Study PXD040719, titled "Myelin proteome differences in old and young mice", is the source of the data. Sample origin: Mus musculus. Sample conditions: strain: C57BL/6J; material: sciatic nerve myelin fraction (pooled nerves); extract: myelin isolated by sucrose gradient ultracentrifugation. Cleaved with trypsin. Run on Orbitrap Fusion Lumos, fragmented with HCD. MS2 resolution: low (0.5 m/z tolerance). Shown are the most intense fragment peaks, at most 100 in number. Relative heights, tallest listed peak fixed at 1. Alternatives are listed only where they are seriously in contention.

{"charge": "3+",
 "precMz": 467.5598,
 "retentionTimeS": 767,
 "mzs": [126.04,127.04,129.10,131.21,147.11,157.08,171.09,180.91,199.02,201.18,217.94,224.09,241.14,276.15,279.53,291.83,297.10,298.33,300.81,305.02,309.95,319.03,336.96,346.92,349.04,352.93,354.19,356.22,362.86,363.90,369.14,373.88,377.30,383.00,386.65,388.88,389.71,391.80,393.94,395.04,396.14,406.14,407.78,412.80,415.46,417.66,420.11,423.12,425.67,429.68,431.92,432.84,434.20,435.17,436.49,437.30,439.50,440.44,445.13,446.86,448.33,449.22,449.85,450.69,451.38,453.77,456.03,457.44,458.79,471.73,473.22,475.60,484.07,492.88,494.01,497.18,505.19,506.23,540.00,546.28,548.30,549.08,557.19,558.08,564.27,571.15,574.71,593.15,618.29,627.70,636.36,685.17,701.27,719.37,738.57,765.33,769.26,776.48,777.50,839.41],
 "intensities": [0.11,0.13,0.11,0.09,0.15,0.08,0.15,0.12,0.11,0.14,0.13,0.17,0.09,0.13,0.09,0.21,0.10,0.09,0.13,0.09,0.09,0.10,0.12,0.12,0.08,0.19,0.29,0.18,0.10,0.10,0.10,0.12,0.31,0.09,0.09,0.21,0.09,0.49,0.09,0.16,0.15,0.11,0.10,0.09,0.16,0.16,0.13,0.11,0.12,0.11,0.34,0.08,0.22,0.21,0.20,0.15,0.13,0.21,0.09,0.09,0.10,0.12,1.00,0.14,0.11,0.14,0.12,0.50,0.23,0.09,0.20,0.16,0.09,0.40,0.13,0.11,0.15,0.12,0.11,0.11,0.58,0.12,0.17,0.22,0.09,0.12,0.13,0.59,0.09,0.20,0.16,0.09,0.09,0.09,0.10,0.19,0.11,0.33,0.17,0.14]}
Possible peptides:
1. ESAEAHGTIQTEK (99%)
Theoretical neutral mass: 1399.6579 Da
Precursor mass error: -0.3 ppm
Intensity explained: 20%
Bond coverage: 11 of 12
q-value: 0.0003
Residues the ladder does not order: A3-E4
Explained peaks:
y1+: 147.11
y2+: 276.15
y3+: 377.30
y7++: 388.88
y8++: 457.44
y9++: 492.88
y4+: 505.19
y11++: 593.15
y5+: 618.29
y12++: 636.36
y6+: 719.37
y7+: 776.48
y7+ isotope: 777.50